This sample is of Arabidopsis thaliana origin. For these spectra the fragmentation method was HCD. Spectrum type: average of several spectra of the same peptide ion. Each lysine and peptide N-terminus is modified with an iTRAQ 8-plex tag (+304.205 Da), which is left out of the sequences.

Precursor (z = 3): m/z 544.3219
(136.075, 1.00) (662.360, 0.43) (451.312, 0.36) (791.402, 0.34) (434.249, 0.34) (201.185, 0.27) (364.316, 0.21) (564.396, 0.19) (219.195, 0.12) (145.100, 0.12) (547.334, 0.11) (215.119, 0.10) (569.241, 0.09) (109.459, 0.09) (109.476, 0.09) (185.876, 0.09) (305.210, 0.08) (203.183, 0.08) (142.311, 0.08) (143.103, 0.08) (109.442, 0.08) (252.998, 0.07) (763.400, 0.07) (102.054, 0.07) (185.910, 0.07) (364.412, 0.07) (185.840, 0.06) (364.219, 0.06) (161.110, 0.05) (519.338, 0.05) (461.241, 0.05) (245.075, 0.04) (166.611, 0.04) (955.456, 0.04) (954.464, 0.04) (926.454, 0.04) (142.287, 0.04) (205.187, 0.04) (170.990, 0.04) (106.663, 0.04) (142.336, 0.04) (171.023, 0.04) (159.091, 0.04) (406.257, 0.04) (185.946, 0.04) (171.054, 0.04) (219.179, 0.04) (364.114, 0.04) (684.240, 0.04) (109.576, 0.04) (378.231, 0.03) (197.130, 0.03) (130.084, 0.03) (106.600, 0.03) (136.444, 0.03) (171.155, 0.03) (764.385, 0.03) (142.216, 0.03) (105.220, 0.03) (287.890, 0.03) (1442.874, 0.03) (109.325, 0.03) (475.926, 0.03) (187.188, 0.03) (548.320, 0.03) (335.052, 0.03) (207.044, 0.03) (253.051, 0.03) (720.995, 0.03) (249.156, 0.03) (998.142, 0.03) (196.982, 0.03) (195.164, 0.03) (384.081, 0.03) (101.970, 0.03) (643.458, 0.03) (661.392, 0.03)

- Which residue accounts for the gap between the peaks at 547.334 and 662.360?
  Spacing 115.026 -> aspartate (D), residue mass 115.027.

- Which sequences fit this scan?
  * EIDEYLLK | 99%

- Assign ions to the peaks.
  136.08: imm. Y, 662.36: b3, 451.31: y1, 791.40: b4, 434.25: b1, 564.40: y2, 547.33: b2, 305.21: whole tag, 763.40: a4, 102.05: imm. E, 519.34: a2, 245.08: internal DE, 955.46: b5 iso1, 954.46: b5, 406.26: a1

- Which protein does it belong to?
  MLP-like protein 423 (MLP423, Q93VR4), residues 144 to 151.

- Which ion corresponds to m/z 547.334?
  That peak, m/z 547.334, is b2: the first 2 residues (EI), charge 1+.